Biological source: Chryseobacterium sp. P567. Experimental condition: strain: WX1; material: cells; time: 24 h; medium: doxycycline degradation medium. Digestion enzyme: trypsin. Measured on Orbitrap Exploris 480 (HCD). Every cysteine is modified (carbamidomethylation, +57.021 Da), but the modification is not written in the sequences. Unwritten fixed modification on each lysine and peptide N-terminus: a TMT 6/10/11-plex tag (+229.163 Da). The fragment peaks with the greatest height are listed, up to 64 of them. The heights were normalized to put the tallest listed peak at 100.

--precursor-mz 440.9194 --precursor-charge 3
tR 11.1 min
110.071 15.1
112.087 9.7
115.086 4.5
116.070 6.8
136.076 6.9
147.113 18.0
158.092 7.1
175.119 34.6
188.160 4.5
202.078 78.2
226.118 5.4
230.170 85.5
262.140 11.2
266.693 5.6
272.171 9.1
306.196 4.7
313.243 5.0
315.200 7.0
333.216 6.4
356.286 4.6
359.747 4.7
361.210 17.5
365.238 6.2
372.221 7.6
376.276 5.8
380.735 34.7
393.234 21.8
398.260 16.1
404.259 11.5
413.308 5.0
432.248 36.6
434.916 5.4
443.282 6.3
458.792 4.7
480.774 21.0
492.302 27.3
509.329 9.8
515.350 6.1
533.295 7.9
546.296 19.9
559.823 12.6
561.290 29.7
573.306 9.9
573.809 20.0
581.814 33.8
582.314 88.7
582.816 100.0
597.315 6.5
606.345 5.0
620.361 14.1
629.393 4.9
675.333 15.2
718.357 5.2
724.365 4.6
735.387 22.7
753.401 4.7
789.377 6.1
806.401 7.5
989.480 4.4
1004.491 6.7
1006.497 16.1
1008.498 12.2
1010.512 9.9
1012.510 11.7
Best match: MAENNKR
Reliability: near certain
Could also be: none
Theoretical neutral mass: 1319.7385 Da
Precursor error: -1.6 ppm
Cleavages seen: 6 of 6
Protein: VWA domain-containing protein (EU348_11680, A0A411DND8)
Protein positions: 192-198
Stretches of unproven order: none
Fragment matches:
110.071 15.1 = ?
112.087 9.7 = imm R-17
115.086 4.5 = ?
116.070 6.8 = ?
136.076 6.9 = ?
147.113 18.0 = ?
158.092 7.1 = y1-17
175.119 34.6 = y1
188.160 4.5 = ?
202.078 78.2 = ?
226.118 5.4 = ?
230.170 85.5 = cleaved tag
262.140 11.2 = ?
266.693 5.6 = y2^2
272.171 9.1 = ?
306.196 4.7 = ?
313.243 5.0 = ?
315.200 7.0 = y3-17^2
333.216 6.4 = a1
356.286 4.6 = ?
359.747 4.7 = ?
361.210 17.5 = b1
365.238 6.2 = ?
372.221 7.6 = y4-17^2
376.276 5.8 = ?
380.735 34.7 = y4^2
393.234 21.8 = ?
398.260 16.1 = ?
404.259 11.5 = ?
413.308 5.0 = ?
432.248 36.6 = b2
434.916 5.4 = precursor-18^3
443.282 6.3 = ?
458.792 4.7 = ?
480.774 21.0 = y6^2
492.302 27.3 = ?
509.329 9.8 = ?
515.350 6.1 = y2-17
533.295 7.9 = a3
546.296 19.9 = ?
559.823 12.6 = ?
561.290 29.7 = b3
573.306 9.9 = ?
573.809 20.0 = ?
581.814 33.8 = ?
582.314 88.7 = ?
582.816 100.0 = ?
597.315 6.5 = ?
606.345 5.0 = ?
620.361 14.1 = ?
629.393 4.9 = y3-17
675.333 15.2 = b4
718.357 5.2 = ?
724.365 4.6 = ?
735.387 22.7 = ?
753.401 4.7 = ?
789.377 6.1 = b5
806.401 7.5 = ?
989.480 4.4 = ?
1004.491 6.7 = ?
1006.497 16.1 = ?
1008.498 12.2 = ?
1010.512 9.9 = ?
1012.510 11.7 = ?